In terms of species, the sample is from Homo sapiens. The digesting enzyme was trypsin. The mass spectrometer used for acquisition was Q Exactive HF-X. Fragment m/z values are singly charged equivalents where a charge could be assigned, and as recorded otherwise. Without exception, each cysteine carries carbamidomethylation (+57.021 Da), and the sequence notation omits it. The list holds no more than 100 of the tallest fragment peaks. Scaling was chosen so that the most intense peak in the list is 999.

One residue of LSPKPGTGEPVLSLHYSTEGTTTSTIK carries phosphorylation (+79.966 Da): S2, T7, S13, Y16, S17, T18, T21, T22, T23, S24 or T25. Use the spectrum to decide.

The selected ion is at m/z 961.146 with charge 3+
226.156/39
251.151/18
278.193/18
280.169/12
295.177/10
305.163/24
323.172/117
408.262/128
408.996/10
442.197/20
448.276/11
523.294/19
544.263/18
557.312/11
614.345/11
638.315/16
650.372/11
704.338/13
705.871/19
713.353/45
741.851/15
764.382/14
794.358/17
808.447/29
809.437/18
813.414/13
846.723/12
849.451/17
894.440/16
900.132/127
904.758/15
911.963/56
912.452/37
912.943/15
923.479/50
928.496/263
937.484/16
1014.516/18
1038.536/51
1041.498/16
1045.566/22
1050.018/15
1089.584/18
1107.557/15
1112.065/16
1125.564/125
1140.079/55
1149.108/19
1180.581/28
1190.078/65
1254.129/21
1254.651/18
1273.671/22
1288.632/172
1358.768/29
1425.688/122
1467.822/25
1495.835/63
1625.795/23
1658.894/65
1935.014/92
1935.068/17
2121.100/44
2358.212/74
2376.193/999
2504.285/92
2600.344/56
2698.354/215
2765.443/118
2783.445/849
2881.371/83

The modification sits at S2, so the peptide is LS(+79.97)PKPGTGEPVLSLHYSTEGTTTSTIK. Modification at S2 explains y22^2+ at 1140.079, y23 at 2376.193 and y24 at 2504.285; modification at T7 does not. The evidence from y18 at 1935.014, y23 at 2376.193 and y24 at 2504.285 fits S2 and not S13. y12 at 1288.632, y13 at 1425.688 and y23 at 2376.193 can be explained by S2 but not by Y16.

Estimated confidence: confident, 99%
What each peak is: 226.16 (internal-PK) | 251.15 (internal-LH) | 280.17 (b3-H3PO4) | 408.26 (b4-H3PO4) | 442.20 (internal-PGTGE) | 448.28 (y4) | 523.29 (b11-H3PO4^2+) | 650.37 (y6) | 704.34 (y13-H2O^2+) | 713.35 (y13^2+) | 808.45 (y8) | 813.41 (y15^2+) | 849.45 (b9-H3PO4) | 928.50 (precursor-H3PO4^3+) | 937.48 (y9) | 1038.54 (y10) | 1045.57 (b11-H3PO4) | 1107.56 (y11-H2O) | 1125.56 (y11) | 1140.08 (y22^2+) | 1288.63 (y12) | 1358.77 (b14-H3PO4) | 1425.69 (y13) | 1495.84 (b15-H3PO4) | 1625.80 (y15) | 1658.89 (b16-H3PO4) | 1935.01 (y18) | 2121.10 (y20) | 2358.21 (y23-H2O) | 2376.19 (y23) | 2504.29 (y24)